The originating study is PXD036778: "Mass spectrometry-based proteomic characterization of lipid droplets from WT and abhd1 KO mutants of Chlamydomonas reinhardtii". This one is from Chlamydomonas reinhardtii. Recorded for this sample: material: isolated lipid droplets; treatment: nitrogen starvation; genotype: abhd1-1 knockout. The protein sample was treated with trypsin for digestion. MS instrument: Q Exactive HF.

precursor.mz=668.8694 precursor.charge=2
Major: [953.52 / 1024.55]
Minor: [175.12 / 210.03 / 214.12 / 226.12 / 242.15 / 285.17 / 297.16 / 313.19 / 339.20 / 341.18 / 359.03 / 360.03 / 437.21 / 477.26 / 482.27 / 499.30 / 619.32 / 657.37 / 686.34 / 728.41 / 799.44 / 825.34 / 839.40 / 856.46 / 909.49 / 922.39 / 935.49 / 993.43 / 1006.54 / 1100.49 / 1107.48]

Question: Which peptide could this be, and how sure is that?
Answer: AAAVAPGAAGTPVQR
Confidence in the match: firm

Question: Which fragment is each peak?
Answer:
953.52: y10
1024.55: y11
856.46: y9
728.41: y7
657.37: y6
214.12: b3
799.44: y8
935.49: b12
477.26: y10²⁺
313.19: b4
499.30: y4
482.27: y4-NH3
1006.54: y11-H2O
339.20: internal-AVAP
242.15: internal-AAV
175.12: y1
226.12: internal-APG
297.16: internal-APGA

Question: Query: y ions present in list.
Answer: y1, y4, y6, y7, y8, y9, y10 and y11.